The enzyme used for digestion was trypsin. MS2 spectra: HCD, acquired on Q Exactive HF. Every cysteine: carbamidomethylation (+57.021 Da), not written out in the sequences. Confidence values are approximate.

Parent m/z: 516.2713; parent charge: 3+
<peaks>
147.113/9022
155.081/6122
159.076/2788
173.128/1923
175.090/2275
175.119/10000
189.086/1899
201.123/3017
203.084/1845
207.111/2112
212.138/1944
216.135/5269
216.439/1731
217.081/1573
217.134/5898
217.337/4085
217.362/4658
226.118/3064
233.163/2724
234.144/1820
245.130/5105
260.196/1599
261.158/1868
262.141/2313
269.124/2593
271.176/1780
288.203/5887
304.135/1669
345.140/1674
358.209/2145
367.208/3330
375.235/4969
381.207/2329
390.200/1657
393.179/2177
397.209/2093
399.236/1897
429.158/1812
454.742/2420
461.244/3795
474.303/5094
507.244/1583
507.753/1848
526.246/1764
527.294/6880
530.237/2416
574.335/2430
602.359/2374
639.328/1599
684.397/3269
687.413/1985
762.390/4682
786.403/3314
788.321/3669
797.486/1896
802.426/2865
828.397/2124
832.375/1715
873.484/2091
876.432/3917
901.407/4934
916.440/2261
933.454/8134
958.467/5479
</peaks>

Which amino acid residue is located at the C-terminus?
Lysine, symbol K.

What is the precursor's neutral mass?
Computed: 1545.792 Da. Method: (m/z − 1.00728) × 3.

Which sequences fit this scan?
REIQPHFLEYSK (confidence 0.99)

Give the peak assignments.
{"y1": 147.11, "y2": 234.14, "y3": 397.21, "y4": 526.25, "y5": 639.33, "y6": 786.40, "b3": 399.24, "b4": 527.29, "b6++": 381.21, "b7++": 454.74, "y2-H2O": 216.14, "b2-NH3": 269.12}

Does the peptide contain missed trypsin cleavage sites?
1 altogether: after R1.